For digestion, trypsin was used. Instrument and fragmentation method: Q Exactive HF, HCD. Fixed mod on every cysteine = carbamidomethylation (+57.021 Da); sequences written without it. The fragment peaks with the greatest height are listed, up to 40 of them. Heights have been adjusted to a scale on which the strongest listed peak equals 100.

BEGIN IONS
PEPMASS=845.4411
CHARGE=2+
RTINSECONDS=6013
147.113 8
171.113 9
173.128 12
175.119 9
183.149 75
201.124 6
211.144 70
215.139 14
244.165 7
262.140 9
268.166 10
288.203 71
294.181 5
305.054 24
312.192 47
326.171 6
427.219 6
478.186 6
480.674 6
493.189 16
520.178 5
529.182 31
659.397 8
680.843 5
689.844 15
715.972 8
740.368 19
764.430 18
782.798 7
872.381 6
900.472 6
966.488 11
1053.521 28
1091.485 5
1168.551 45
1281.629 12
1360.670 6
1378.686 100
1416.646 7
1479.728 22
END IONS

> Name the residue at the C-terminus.
Residue: arginine (R).

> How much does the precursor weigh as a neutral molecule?
1688.868 Da, from (m/z − 1.00728) × 2.

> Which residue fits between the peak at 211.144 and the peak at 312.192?
Gap 101.048: threonine (T), residue mass 101.048.

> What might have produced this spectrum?
* PITPIDSSDFTLDIR (almost certain)

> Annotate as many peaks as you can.
175.119 is y1 | 183.149 is a2 | 211.144 is b2 | 215.139 is int IT | 288.203 is y2 | 294.181 is b3-H2O | 312.192 is b3 | 326.171 is int PID | 427.219 is int TPID | 680.843 is y12-H2O++ | 689.844 is y12++ | 740.368 is y13++ | 764.430 is y6 | 966.488 is y8 | 1053.521 is y9 | 1168.551 is y10 | 1281.629 is y11 | 1360.670 is y12-H2O | 1378.686 is y12 | 1479.728 is y13

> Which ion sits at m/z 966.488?
The signal at m/z 966.488 corresponds to y8, namely the last 8 residues (SDFTLDIR), charge 1+.

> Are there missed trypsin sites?
No site was missed.

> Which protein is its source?
Peptidyl-glycine alpha-amidating monooxygenase (Pam, P97467), residues 52 to 66.

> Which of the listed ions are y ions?
y1, y2, y6, y8, y9, y10, y11, y12 and y13.